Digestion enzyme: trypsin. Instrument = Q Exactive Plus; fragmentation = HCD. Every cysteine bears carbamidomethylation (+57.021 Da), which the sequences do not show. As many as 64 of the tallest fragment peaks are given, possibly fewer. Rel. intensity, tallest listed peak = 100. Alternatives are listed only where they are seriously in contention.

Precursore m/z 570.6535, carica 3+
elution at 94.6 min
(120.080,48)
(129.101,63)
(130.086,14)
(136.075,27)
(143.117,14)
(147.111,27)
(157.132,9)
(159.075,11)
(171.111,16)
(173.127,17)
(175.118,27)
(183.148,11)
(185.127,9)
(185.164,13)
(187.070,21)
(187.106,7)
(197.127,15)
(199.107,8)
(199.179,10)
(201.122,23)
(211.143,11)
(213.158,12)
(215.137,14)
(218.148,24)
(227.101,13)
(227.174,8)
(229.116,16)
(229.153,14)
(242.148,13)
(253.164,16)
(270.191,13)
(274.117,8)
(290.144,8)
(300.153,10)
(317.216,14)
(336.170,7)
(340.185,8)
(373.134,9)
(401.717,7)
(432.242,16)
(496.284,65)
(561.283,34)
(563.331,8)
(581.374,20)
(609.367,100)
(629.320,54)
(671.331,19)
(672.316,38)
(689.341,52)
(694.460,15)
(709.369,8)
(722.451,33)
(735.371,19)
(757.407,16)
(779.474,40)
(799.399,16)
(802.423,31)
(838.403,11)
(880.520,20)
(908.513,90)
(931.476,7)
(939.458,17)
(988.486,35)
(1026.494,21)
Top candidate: LRPEILGEIQDEVAK - 99%
Precursor error: +1.6 ppm
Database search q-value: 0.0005
Observed mass: 1708.939 Da
Identified fragments: y1-H2O at 129.101; y1-NH3 at 130.086; internal-LG-CO at 143.117; y1 at 147.111; internal-GE-CO at 159.075; internal-LG at 171.111; b3-H2O++ at 175.118; internal-GE at 187.070; internal-PE-CO at 199.107; internal-IL-CO at 199.179; y2-NH3 at 201.122; y2 at 218.148; internal-PE at 227.101; internal-IL at 227.174; internal-EV at 229.116; internal-IQ at 242.148; b2-NH3 at 253.164; b2 at 270.191; internal-LGE at 300.153; y3 at 317.216; y6-H2O++ at 336.170; internal-PEI at 340.185; internal-QDE at 373.134; y7++ at 401.717; b4 at 496.284; y5 at 561.283; a5 at 581.374; b5 at 609.367; y6-H2O at 671.331; y6-NH3 at 672.316; y6 at 689.341; a6 at 694.460; b6 at 722.451; b7 at 779.474; y7 at 802.423; a8 at 880.520; b8 at 908.513; y9 at 988.486